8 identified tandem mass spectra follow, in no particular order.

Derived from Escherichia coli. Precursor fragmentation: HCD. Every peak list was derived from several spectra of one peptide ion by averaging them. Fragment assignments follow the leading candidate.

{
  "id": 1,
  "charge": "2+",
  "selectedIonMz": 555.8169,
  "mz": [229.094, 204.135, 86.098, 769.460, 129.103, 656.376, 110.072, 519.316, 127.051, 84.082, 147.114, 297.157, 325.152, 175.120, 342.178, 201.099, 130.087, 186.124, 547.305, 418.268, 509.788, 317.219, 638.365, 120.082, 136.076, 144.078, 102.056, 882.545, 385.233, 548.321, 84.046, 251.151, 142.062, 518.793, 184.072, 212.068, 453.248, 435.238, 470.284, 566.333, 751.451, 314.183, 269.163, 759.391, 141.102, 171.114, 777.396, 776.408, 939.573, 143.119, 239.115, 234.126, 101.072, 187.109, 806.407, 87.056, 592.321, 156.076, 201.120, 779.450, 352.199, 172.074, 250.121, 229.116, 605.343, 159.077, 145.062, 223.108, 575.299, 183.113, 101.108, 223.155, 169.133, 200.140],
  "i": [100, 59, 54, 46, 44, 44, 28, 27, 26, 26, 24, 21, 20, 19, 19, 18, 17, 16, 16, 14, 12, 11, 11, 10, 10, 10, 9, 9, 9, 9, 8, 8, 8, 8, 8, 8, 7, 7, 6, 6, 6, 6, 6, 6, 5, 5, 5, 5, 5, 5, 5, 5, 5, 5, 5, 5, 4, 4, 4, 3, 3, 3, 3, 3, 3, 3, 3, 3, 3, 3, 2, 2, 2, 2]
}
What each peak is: 147.11 = y1 +K | 204.14 = y2 +G | 317.22 = y3 +I | 418.27 = y4 +T | 519.32 = y5 +T | 656.38 = y6 +H | 769.46 = y7 +I | 385.23 = y7(2+) | 882.55 = y8 +I | 939.57 = y9 +G | 470.28 = y9(2+) | 172.07 = b1 +[Carbamidomethyl]-N | 229.09 = b2 +G | 342.18 = b3 +I | 592.32 = b5 +IH | 129.10 = y1-H2O | 130.09 = y1-NH3 | 186.12 = y2-H2O | 187.11 = y2-NH3 | 638.37 = y6-H2O | 751.45 = y7-H2O | 212.07 = b2-NH3 | 325.15 = b3-NH3 | 575.30 = b5-NH3 | 776.41 = b7-H2O | 777.40 = b7-NH3 | 144.08 = a1 | 201.10 = a2 | 314.18 = a3 | 547.31 = precursor-NH3(2+) | 143.12 = internal GI-CO | 171.11 = internal GI | 223.16 = internal IH-CO | 239.12 = internal HT | 251.15 = internal IH | 352.20 = internal IHT | 453.25 = internal IHTT | 84.08 = imm K-NH3 | 86.10 = imm L/I | 87.06 = imm N | 101.11 = imm K | 110.07 = imm H
Peptide call: [Carbamidomethyl]-NGIIHTTIGK (0.99)

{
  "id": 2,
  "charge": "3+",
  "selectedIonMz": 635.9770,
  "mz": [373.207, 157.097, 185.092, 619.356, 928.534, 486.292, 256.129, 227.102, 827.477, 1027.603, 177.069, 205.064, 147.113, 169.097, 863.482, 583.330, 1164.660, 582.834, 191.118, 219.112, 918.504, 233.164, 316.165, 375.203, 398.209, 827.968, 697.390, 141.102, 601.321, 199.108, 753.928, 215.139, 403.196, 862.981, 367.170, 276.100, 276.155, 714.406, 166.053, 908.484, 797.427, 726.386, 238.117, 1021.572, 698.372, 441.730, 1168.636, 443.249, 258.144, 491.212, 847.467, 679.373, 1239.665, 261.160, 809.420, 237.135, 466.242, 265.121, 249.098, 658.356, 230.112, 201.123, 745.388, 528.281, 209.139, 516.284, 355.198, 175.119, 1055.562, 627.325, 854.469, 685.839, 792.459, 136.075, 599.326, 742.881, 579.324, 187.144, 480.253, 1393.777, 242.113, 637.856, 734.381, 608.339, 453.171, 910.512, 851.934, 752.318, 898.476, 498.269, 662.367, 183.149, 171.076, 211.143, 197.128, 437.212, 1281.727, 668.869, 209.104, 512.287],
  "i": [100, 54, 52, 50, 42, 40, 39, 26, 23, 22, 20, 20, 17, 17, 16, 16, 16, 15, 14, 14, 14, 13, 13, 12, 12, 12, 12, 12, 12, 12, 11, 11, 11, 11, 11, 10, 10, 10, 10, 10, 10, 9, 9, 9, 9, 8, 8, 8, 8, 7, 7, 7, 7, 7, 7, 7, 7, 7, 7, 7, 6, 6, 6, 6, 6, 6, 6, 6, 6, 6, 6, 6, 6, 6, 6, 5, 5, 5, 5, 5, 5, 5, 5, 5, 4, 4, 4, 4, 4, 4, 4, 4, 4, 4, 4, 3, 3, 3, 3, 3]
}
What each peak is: 175.12 = y1 +R | 619.36 = y5 | 734.38 = y6 +D | 847.47 = y7 +L | 918.50 = y8 +A | 1055.56 = y9 +H | 528.28 = y9(2+) | 685.84 = y12(2+) +DAE | 205.06 = b2 +TC | 276.10 = b3 +A | 177.07 = a2 | 136.08 = imm Y
Peptide call: TCAFIDAEHALDPIYAR (0.90)

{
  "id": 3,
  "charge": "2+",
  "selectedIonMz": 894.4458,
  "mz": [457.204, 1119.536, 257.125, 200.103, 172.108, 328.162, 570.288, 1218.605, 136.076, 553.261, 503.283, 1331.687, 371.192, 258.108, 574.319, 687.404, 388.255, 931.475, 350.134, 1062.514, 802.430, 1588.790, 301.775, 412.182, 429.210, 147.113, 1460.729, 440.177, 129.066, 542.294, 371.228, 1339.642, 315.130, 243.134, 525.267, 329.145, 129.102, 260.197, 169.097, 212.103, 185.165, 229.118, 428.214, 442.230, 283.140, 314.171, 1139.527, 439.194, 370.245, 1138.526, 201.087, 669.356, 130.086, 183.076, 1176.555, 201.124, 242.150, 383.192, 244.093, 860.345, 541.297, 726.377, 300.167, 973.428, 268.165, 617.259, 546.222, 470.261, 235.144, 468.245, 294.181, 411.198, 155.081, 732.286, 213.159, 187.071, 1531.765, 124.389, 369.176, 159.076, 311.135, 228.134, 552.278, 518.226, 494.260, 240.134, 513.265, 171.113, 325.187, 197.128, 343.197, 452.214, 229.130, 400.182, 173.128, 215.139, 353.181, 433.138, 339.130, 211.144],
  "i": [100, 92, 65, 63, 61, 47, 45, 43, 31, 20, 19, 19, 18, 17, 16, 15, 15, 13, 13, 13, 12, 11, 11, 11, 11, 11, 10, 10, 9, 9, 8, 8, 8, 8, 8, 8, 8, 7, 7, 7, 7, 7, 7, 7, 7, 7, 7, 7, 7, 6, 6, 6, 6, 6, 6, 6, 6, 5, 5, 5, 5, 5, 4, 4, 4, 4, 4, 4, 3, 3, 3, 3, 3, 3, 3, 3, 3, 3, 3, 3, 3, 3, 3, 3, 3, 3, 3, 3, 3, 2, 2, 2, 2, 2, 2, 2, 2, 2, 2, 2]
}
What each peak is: 147.11 = y1 +K | 260.20 = y2 +I | 388.26 = y3 +Q | 503.28 = y4 +D | 574.32 = y5 +A | 687.40 = y6 +L | 802.43 = y7 +D | 931.48 = y8 +E | 1062.51 = y9 +M | 1119.54 = y10 +G | 1218.61 = y11 +V | 1331.69 = y12 +L | 1460.73 = y13 +E | 1531.77 = y14 +A | 1588.79 = y15 +G | 129.07 = b1 +[Carbamidomethyl]-A | 200.10 = b2 +A | 257.13 = b3 +G | 328.16 = b4 +A | 457.20 = b5 +E | 570.29 = b6 +L | 669.36 = b7 +V | 726.38 = b8 +G | 129.10 = y1-H2O | 130.09 = y1-NH3 | 370.25 = y3-H2O | 371.23 = y3-NH3 | 439.19 = b5-H2O | 552.28 = b6-H2O | 172.11 = a2 | 229.13 = a3 | 300.17 = a4 | 429.21 = a5 | 542.29 = a6 | 159.08 = internal AD-CO | 183.08 = internal AE-H2O | 185.17 = internal LV-CO | 187.07 = internal AD | 201.09 = internal AE | 201.12 = internal DL-CO | 213.16 = internal LV | 215.14 = internal EL-CO | 229.12 = internal DL | 242.15 = internal QI | 243.13 = internal EL | 244.09 = internal DQ | 258.11 = internal GAE | 314.17 = internal AEL | 315.13 = internal ADQ | 329.15 = internal AGAE | 371.19 = internal GAEL | 428.21 = internal LADQ | 433.14 = internal GMED
Peptide call: [Carbamidomethyl]-AAGAELVGMEDLADQIK (0.99)

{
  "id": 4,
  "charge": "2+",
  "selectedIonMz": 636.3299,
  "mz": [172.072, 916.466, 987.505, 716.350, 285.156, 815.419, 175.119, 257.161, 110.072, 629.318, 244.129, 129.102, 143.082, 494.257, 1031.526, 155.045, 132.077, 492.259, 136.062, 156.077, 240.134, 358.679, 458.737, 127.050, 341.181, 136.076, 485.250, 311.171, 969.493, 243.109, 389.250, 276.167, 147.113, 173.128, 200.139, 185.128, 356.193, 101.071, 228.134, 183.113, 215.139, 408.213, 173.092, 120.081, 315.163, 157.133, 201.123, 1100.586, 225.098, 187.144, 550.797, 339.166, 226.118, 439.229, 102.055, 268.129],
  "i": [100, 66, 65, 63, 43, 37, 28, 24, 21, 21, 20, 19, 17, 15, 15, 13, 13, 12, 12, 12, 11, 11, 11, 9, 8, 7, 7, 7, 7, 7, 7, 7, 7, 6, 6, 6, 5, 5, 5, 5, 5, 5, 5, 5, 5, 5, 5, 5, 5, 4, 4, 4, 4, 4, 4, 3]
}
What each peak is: 175.12 = y1 +R | 276.17 = y2 +T | 389.25 = y3 +I | 492.26 = y4 +C | 629.32 = y5 +H | 716.35 = y6 +S | 358.68 = y6(2+) | 815.42 = y7 +V | 408.21 = y7(2+) | 916.47 = y8 +T | 458.74 = y8(2+) | 987.51 = y9 +A | 494.26 = y9(2+) | 1100.59 = y10 +I | 550.80 = y10(2+) | 172.07 = b2 +GN | 285.16 = b3 +I | 356.19 = b4 +A | 969.49 = y9-H2O | 485.25 = y9-H2O(2+) | 155.05 = b2-NH3 | 268.13 = b3-NH3 | 339.17 = b4-NH3 | 439.23 = b5-H2O | 257.16 = a3 | 157.13 = internal IA-CO | 173.09 = internal AT | 173.13 = internal TV-CO | 183.11 = internal TV-H2O | 185.13 = internal IA | 187.14 = internal IT-CO | 200.14 = internal NI-CO | 201.12 = internal TV | 215.14 = internal IT | 225.10 = internal SH | 228.13 = internal NI | 110.07 = imm H
Peptide call: GNIATVSHCITR (0.99)

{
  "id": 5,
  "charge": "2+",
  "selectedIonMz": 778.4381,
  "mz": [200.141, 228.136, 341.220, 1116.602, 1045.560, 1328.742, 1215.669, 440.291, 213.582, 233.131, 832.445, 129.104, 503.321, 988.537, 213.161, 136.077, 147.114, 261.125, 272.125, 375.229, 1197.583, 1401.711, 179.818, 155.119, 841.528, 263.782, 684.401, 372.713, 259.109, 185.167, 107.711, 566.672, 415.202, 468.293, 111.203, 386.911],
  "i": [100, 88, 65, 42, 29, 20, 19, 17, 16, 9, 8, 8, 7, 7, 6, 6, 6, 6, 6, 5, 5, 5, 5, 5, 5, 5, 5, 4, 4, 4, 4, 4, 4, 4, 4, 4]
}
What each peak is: 147.11 = y1 +K | 375.23 = y3 +LD | 503.32 = y4 +K | 832.45 = y7 +EAE | 988.54 = y9 +GV | 1045.56 = y10 +G | 1116.60 = y11 +A | 1215.67 = y12 +V | 1328.74 = y13 +L | 228.14 = b2 +[Carbamidomethyl]-AV | 341.22 = b3 +L | 440.29 = b4 +V | 129.10 = y1-H2O | 200.14 = a2 | 185.17 = internal VL-CO | 213.16 = internal VL
Peptide call: [Carbamidomethyl]-AVLVAGGVEAEKLDK (0.99)

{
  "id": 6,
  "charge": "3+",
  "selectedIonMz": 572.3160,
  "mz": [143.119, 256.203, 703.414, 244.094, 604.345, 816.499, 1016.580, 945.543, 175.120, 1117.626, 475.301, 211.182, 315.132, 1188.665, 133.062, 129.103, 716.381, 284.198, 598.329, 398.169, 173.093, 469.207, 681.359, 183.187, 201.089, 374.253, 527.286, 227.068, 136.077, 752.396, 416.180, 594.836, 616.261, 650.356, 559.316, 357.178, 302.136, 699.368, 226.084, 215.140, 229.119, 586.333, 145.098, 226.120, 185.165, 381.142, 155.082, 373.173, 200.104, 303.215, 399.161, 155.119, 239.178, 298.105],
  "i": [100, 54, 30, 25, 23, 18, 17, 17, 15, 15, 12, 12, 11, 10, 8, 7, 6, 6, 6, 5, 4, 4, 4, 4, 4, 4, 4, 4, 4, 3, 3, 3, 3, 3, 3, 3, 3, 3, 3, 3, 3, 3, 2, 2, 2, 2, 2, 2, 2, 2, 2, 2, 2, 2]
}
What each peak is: 175.12 = y1 +R | 303.22 = y2 +K | 374.25 = y3 +A | 475.30 = y4 +T | 604.35 = y5 +E | 703.41 = y6 +V | 816.50 = y7 +I | 945.54 = y8 +E | 1016.58 = y9 +A | 1117.63 = y10 +T | 559.32 = y10(2+) | 1188.67 = y11 +A | 594.84 = y11(2+) | 716.38 = y13(2+) +DQ | 284.20 = b2 +[Carbamidomethyl]-LI | 527.29 = b4 +DQ | 598.33 = b5 +A | 699.37 = b6 +T | 586.33 = y5-H2O | 650.36 = y12-NH3(2+) | 681.36 = b6-H2O | 752.40 = b7-H2O | 143.12 = a1 | 256.20 = a2 | 145.10 = internal AT-CO | 155.08 = internal AT-H2O | 173.09 = internal AT | 200.10 = internal QA | 201.09 = internal AE | 229.12 = internal ID | 244.09 = internal DQ | 302.14 = internal TAE | 315.13 = internal DQA | 357.18 = internal IDQ | 373.17 = internal ATAE | 416.18 = internal DQAT
Peptide call: [Carbamidomethyl]-LIDQATAEIVETAKR (0.99)

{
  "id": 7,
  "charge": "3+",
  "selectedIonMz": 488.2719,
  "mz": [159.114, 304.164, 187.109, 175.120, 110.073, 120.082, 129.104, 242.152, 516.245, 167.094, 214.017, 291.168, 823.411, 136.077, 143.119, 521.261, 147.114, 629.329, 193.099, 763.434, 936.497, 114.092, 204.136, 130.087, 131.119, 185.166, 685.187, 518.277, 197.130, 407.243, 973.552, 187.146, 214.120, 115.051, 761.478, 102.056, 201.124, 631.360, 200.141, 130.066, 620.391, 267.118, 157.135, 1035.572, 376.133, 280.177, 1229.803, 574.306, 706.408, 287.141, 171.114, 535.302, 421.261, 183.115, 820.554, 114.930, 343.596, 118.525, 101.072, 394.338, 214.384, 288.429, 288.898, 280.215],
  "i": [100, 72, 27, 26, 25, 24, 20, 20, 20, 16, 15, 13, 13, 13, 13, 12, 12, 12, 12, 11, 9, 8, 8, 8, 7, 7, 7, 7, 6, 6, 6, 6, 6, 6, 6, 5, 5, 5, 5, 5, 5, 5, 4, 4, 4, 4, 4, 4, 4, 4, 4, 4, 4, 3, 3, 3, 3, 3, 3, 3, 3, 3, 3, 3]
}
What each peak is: 175.12 = y1 +R | 304.16 = y2 +E | 516.25 = y4 +PD | 629.33 = y5 +I | 823.41 = y6 +H[Carbamidomethyl] | 936.50 = y7 +L | 1035.57 = y8 +V | 187.11 = b2 +SV | 287.14 = y2-NH3 | 159.11 = a2 | 242.15 = internal LQ | 407.24 = internal VLH[Carbamidomethyl] | 421.26 = internal LH[Carbamidomethyl]I | 535.30 = internal QVLH[Carbamidomethyl] | 101.07 = imm Q | 102.06 = imm E | 110.07 = imm H
Peptide call: SVLQVLH[Carbamidomethyl]IPDER (0.99)

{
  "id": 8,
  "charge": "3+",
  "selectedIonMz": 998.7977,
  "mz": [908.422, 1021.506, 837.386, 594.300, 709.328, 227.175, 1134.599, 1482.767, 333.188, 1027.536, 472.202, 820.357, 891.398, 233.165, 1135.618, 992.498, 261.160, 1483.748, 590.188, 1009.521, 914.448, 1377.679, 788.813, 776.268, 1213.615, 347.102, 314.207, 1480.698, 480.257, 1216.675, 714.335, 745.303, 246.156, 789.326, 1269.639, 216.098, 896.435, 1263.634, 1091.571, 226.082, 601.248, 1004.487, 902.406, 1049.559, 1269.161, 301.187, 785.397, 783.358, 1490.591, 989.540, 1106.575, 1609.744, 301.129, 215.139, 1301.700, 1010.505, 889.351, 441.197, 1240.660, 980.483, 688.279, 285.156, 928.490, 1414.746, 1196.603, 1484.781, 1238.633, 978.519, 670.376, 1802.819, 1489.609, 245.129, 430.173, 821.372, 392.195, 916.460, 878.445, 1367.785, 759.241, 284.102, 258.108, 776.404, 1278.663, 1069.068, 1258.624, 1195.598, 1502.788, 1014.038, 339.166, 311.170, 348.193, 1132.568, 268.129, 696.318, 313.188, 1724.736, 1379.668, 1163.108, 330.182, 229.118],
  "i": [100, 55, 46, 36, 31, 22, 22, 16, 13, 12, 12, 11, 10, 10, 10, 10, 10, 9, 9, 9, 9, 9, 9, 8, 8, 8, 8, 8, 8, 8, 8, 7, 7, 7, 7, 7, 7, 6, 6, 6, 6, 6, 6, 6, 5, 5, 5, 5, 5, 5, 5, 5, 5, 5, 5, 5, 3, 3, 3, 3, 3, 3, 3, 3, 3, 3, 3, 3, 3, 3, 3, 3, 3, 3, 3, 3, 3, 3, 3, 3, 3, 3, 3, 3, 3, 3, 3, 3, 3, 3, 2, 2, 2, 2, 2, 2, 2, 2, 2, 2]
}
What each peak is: 246.16 = y2 +AR | 333.19 = y3 +S | 480.26 = y4 +F | 594.30 = y5 +N | 709.33 = y6 +D | 837.39 = y7 +Q | 908.42 = y8 +A | 1021.51 = y9 +L | 1134.60 = y10 +L | 1263.63 = y11 +E | 1377.68 = y12 +N | 891.40 = y15(2+) +N[Deamidated]EC[Carbamidomethyl] | 227.18 = b2 +LL | 314.21 = b3 +S | 670.38 = b7 | 914.45 = b9 +DE | 1027.54 = b10 +I | 1213.62 = b11 +W | 820.36 = y7-NH3 | 1004.49 = y9-NH3 | 896.44 = b9-H2O | 1009.52 = b10-H2O | 1195.60 = b11-H2O | 313.19 = internal LAQ | 472.20 = internal PSTAD | 601.25 = internal PSTADE | 821.37 = y7-NH3 isotope | 1135.62 = y10 isotope | 1196.60 = b11-H2O isotope
Peptide call: LLSPSTADEIWN[Deamidated]EC[Carbamidomethyl]NELLAQDNFSAR (0.90); else LLSPSTADEIWNEC[Carbamidomethyl]N[Deamidated]ELLAQDNFSAR (0.10)
These differ only in where the modification sits.